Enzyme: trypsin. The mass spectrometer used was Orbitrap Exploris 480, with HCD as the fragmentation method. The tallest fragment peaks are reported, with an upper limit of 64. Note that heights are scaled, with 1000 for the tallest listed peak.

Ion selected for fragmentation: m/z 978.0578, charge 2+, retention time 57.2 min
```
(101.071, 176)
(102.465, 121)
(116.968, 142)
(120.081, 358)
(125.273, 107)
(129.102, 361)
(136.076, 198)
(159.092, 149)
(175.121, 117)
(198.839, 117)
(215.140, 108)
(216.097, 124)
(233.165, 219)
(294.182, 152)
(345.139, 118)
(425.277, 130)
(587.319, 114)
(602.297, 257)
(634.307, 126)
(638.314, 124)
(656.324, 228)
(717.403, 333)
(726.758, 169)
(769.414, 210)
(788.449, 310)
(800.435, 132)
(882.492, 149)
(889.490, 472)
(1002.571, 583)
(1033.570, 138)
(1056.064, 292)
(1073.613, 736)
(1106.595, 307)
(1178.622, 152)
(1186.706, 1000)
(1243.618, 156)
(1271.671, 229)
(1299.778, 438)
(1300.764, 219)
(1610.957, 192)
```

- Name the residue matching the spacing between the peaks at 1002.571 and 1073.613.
  The gap equals 71.042 and corresponds to alanine (A), which has a residue mass of 71.037.

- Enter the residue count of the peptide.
  It has 20 residues.

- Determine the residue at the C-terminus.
  The residue is arginine (R).

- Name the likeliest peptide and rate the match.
  - SGAEPTLILALTAGLMAVAR, 99%

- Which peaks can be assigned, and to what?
  175.12 -> y1, 215.14 -> int. TL, 216.10 -> b3, 345.14 -> b4, 425.28 -> int. PTLI, 638.31 -> b7-H2O, 656.32 -> b7, 717.40 -> y7, 769.41 -> b8, 788.45 -> y8, 882.49 -> b9, 889.49 -> y9, 1002.57 -> y10, 1073.61 -> y11, 1186.71 -> y12, 1299.78 -> y13, 1610.96 -> y16

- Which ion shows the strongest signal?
  The peak at m/z 1186.706 belongs to y12, i.e. the last 12 residues (LALTAGLMAVAR), charge 1+.

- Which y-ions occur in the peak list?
  y1, y7, y8, y9, y10, y11, y12, y13 and y16.

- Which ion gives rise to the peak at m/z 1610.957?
  That peak, m/z 1610.957, is y16: the last 16 residues (PTLILALTAGLMAVAR), charge 1+.